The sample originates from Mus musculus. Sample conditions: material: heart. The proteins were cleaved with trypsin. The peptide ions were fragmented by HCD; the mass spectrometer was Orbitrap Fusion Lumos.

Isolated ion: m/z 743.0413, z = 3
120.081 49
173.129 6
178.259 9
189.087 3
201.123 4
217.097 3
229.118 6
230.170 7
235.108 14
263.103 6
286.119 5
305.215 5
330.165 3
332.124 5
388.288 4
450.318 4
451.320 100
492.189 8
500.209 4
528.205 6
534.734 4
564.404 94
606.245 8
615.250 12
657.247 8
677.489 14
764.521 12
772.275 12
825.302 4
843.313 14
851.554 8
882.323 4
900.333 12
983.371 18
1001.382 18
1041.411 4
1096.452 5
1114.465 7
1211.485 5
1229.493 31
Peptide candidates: {"TSDSHEDAGTLDFSSLLK[+304.2071]": "99%"}
PTMs: a TMTpro tag on K18 | Elemental formula: C89[13C]7H152N22[15N]2O36 | Calculated monoisotopic mass: 2226.0977 Da | Error: +2.0 ppm | Bonds covered: 14 of 17 | Species: Mus musculus | Precursor neutral mass: 2226.102 Da
Ion assignments:
120.081 → immonium F
173.129 → int. SL-28
189.087 → b2
201.123 → int. SL
217.097 → int. FS-18
229.118 → int. LD
235.108 → int. FS
263.103 → int. DF
305.215 → intact tag
330.165 → int. TLD
451.320 → y1
492.189 → b10-18^2
500.209 → a5
528.205 → b5
564.404 → y2
606.245 → b12-18^2
615.250 → b12^2
657.247 → b6
677.489 → y3
764.521 → y4
772.275 → b7
825.302 → b8-18
843.313 → b8
851.554 → y5
882.323 → b9-18
900.333 → b9
983.371 → b10-18
1001.382 → b10
1096.452 → b11-18
1114.465 → b11
1211.485 → b12-18
1229.493 → b12